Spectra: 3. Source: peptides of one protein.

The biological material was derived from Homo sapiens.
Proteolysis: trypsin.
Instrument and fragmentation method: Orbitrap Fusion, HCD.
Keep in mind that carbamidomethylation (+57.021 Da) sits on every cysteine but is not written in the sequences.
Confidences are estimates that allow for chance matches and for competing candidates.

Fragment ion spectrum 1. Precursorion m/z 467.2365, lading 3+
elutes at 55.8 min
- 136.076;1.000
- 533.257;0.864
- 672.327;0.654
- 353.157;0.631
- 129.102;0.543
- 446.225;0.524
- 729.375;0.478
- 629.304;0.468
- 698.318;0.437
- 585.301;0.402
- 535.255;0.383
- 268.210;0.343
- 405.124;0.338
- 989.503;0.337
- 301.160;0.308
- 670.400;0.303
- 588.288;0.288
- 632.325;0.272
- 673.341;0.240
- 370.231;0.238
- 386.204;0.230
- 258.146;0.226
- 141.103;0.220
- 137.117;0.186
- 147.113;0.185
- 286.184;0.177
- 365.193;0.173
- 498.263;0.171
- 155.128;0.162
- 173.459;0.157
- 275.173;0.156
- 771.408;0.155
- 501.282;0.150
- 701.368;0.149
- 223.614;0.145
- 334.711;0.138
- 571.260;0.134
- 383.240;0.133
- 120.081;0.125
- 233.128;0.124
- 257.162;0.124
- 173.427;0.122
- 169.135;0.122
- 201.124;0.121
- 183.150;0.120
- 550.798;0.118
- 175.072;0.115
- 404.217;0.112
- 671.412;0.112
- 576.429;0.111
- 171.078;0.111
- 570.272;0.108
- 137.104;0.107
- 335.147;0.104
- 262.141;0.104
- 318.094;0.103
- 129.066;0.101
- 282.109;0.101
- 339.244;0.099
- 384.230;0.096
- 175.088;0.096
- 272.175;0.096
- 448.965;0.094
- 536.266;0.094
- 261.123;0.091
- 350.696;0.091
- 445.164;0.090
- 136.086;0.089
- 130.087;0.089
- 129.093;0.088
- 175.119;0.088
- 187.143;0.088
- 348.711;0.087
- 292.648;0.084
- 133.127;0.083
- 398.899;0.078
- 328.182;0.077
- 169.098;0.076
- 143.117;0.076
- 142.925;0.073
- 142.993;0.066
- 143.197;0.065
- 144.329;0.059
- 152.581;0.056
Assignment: TNHIYVSSDDIK(+8)
ID confidence: confident, 99%
Annotated peaks: 155.128: y1, 268.210: y2, 383.240: y3, 498.263: y4, 585.301: y5, 672.327: y6, 771.408: y7, 386.204: y7++, 353.157: b3, 629.304: b5, 137.117: y1-H2O, 335.147: b3-H2O, 318.094: int(SDD), 365.193: int(NHI), 405.124: int(SSDD), 136.076: imm Y

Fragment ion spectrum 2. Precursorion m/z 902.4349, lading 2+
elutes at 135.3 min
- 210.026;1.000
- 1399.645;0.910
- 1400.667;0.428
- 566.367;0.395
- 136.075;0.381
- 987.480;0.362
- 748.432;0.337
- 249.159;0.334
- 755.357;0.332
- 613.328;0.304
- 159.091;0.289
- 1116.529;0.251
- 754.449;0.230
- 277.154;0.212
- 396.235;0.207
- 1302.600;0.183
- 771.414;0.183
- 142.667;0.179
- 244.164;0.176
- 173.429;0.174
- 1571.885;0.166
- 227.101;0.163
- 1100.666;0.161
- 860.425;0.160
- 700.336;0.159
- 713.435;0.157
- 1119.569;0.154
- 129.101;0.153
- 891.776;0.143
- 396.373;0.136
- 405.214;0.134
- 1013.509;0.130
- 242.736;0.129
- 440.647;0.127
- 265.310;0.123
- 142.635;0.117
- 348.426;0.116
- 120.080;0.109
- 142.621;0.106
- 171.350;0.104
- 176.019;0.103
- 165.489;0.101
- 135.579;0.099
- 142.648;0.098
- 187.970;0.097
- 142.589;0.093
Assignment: YIQPWESEFIDSQR(+6)
ID confidence: confident, 99%
Annotated peaks: 396.235: y3, 771.414: y6, 987.480: y8, 1116.529: y9, 1302.600: y10, 1399.645: y11, 700.336: y11++, 277.154: b2, 405.214: b3, 755.357: y12-H2O++, 249.159: a2, 120.080: imm F, 136.075: imm Y, 159.091: imm W

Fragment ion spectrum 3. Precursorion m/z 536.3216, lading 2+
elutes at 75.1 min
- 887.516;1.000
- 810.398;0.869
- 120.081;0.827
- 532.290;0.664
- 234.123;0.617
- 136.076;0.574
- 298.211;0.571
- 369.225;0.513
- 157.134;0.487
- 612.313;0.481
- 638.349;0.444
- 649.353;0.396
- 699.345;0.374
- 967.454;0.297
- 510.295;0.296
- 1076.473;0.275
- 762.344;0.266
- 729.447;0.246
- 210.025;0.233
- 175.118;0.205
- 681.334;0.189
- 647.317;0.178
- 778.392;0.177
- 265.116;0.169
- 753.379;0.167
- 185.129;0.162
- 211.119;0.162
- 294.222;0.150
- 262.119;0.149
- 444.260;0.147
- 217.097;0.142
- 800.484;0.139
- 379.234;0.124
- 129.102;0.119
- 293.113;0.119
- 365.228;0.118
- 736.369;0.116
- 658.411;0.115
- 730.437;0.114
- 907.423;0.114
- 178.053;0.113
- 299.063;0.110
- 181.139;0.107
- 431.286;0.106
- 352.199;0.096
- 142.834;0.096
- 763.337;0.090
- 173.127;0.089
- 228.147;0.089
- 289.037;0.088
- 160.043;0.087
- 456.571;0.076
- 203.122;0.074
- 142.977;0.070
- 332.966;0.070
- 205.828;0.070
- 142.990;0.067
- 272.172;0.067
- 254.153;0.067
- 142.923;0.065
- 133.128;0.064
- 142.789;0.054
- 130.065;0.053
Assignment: AISAANLHLR(+6)
ID confidence: confident, 99%
Annotated peaks: 181.139: y1, 294.222: y2, 431.286: y3, 658.411: y5, 729.447: y6, 365.228: y6++, 800.484: y7, 887.516: y8, 444.260: y8++, 185.129: b2, 254.153: b3-H2O, 157.134: a2

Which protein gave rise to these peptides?
Pre-mRNA-processing-splicing factor 8 (PRPF8, Q6P2Q9).